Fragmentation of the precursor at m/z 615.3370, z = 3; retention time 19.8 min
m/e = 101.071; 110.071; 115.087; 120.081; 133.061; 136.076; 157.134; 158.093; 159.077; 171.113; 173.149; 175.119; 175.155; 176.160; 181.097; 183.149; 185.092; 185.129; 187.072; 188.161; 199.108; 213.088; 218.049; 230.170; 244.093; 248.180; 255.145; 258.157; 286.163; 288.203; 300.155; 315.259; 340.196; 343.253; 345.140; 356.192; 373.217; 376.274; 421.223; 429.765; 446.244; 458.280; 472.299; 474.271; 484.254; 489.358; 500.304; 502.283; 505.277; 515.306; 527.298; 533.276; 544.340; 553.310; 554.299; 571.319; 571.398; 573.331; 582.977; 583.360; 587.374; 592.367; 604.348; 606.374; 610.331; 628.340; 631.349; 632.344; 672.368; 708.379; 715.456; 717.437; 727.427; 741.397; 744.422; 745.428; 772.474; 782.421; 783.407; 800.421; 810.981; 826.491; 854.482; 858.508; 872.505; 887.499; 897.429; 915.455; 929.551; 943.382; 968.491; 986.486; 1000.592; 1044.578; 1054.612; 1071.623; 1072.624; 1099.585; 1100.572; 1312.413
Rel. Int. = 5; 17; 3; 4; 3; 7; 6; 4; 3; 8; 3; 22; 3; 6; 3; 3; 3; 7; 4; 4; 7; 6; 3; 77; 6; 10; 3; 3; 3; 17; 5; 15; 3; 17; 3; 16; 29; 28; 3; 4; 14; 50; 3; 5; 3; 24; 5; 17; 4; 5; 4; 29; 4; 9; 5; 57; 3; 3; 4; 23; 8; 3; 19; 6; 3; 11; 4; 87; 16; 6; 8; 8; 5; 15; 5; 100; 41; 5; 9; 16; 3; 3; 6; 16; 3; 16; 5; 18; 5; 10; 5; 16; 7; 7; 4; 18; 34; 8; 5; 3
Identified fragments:
  175.119 y1 +R
  373.217 y3 +PT
  474.271 y4 +T
  571.319 y5 +P
  286.163 y5^2
  672.368 y6 +T
  800.421 y7 +Q
  915.455 y8 +D
  986.486 y9 +A
  1099.585 y10 +I
  446.244 b2 +[TMT6plex]-TD
  533.276 b3 +S
  632.344 b4 +V
  745.428 b5 +I
  858.508 b6 +I
  929.551 b7 +A
  1044.578 b8 +D
  158.093 y1-NH3
  258.157 y2-H2O
  356.192 y3-NH3
  553.310 y5-H2O
  554.299 y5-NH3
  782.421 y7-H2O
  783.407 y7-NH3
  897.429 y8-H2O
  968.491 y9-H2O
  727.427 b5-H2O
  505.277 a3
  604.348 a4
  717.437 a5
  157.134 internal-IA-CO
  159.077 internal-AD-CO
  171.113 internal-TP-CO
  181.097 internal-TP-H2O
  185.129 internal-IA
  187.072 internal-AD
  199.108 internal-TP
  244.093 internal-DQ
  300.155 internal-IAD
  345.140 internal-DQT
  101.071 imm. Q
  230.170 tag ion
Sequences that fit: {"[TMT6plex]-TDSVIIADQTPTPTR": 0.99}
Modified residues: a TMT 6/10/11-plex tag on the N-terminus
Chemical formula: C76[13C]4H135N20[15N]O28
Cleavages seen: 12 of 14
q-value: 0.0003
Source protein: Cyclic AMP-dependent transcription factor ATF-7 (ATF7, A0A1D5PF49)
Position in protein: 42-56
Organism: Gallus gallus
Measured neutral mass: 1842.989 Da
Order not shown by the fragments: T1-D2, P13-T14

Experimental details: The sample derives from Gallus gallus. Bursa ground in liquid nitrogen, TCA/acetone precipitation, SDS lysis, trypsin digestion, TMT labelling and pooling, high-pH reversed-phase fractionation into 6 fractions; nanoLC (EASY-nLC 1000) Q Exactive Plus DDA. Conditions of this sample: strain: specific-pathogen-free chicken; material: bursa of Fabricius; fraction: 8. The protease used was trypsin. MS2 spectra: HCD, acquired on Q Exactive Plus.